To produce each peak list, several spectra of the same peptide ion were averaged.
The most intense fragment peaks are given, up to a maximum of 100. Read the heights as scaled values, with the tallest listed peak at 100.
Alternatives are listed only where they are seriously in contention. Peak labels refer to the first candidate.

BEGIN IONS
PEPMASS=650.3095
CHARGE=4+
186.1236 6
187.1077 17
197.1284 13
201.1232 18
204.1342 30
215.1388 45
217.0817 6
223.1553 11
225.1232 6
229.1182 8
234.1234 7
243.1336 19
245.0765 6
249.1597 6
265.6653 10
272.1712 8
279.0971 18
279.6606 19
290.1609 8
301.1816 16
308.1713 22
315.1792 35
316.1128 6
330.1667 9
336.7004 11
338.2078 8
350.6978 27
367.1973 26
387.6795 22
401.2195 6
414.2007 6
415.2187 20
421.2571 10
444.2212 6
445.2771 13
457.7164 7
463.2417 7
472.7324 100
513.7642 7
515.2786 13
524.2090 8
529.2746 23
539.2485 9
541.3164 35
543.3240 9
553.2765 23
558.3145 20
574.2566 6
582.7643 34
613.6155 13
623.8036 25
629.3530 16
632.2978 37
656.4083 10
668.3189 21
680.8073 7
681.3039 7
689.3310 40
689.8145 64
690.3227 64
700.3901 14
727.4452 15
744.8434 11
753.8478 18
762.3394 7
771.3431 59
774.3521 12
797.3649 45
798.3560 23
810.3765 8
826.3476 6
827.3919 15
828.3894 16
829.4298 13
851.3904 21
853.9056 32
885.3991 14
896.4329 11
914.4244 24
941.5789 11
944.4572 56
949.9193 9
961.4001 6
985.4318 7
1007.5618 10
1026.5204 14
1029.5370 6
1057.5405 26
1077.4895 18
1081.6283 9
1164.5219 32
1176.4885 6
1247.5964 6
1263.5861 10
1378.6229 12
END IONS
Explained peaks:
204.1342 y2+ +GK
367.1973 y3+ +Y
553.2765 y4+ +W
827.3919 y6+ +HH
414.2007 y6++
914.4244 y7+ +S
457.7164 y7++
1077.4895 y8+ +Y
539.2485 y8++
1164.5219 y9+ +S
582.7643 y9++
1263.5861 y10+ +V
632.2978 y10++
1378.6229 y11+ +D
689.8145 y11++
771.3431 y12++ +Y
885.3991 y14++ +DL
949.9193 y15++ +E
985.4318 y16++ +A
308.1713 b3+ +GLH
421.2571 b4+ +I
558.3145 b5+ +H
279.6606 b5++
629.3530 b6+ +A
315.1792 b6++
700.3901 b7+ +A
350.6978 b7++
829.4298 b8+ +E
415.2187 b8++
944.4572 b9+ +D
472.7324 b9++
1057.5405 b10+ +L
529.2746 b10++
668.3189 b12++ +YD
186.1236 y2-H2O+
187.1077 y2-NH3+
574.2566 y9-NH3++
680.8073 y11-H2O++
681.3039 y11-NH3++
762.3394 y12-H2O++
290.1609 b3-H2O+
1029.5370 a10+
201.1232 internal DL-CO
217.0817 internal ED-CO
229.1182 internal DL
245.0765 internal ED
279.0971 internal YD
316.1128 internal AED
690.3227 y11++ isotope
Shortlist:
1. GLHIHAAEDLYDVSYSHHWYGK | confident, 99%
Mods: none
Theoretical neutral mass: 2597.2088 Da
Share of listed intensity explained: 61%
Bonds covered: 17 of 21
Protein: Putative aminohydrolase SsnA (ssnA, Q46812)
Location: 223-244
Organism: Escherichia coli
Order taken from the database: G1-H3, G21-K22

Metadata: Sample origin: Escherichia coli. Fragment ions were generated by HCD.